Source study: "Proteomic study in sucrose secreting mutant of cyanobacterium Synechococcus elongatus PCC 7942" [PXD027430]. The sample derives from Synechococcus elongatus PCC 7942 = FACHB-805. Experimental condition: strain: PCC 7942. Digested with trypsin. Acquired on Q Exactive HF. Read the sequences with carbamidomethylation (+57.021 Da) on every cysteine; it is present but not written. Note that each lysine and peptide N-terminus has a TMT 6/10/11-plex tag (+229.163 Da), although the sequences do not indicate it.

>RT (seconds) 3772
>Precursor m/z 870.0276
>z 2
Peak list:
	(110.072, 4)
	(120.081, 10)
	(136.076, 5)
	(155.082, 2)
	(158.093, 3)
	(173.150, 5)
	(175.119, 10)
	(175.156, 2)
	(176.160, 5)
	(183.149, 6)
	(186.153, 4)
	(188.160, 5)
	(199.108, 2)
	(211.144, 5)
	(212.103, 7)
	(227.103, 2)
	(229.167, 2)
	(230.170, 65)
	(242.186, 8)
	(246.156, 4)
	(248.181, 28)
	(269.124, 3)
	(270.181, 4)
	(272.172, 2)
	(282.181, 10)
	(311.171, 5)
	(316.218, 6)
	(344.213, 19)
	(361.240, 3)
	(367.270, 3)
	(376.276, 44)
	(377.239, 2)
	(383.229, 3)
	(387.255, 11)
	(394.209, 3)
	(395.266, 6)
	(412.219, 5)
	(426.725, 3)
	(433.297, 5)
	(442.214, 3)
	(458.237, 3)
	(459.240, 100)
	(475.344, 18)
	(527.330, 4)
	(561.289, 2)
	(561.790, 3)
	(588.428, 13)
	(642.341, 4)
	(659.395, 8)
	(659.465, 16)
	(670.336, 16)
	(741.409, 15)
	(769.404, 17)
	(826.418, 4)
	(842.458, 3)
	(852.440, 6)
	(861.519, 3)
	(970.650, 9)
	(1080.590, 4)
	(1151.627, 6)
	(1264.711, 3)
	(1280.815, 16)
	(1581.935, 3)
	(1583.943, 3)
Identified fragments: 183.149 [int(PI-CO)], 199.108 [int(TP)], 211.144 [int(PI)], 212.103 [int(PN)], 230.170 [cleaved tag], 282.181 [int(PIA)], 311.171 [int(PNV)], 316.218 [a1], 344.213 [b1], 376.276 [y1], 383.229 [int(TPIA)], 395.266 [int(PIAL)], 412.219 [int(PNVT)], 442.214 [b2-NH3], 459.240 [b2], 475.344 [y2], 588.428 [y3], 642.341 [a4], 659.465 [y4], 670.336 [b4], 741.409 [a5], 769.404 [b5], 852.440 [b6-H2O], 861.519 [p-NH3 2+], 970.650 [y7], 1080.590 [b8], 1151.627 [b9], 1264.711 [b10], 1280.815 [y10]
Rank 1: NDPNVTPIALVK, 0.99
PTMs: only the fixed ones; Chemical formula: C73[13C]8H137N17[15N]2O22; Theoretical neutral mass: 1738.0395 Da; Mass error: +0.7 ppm; Observed mass: 1738.041 Da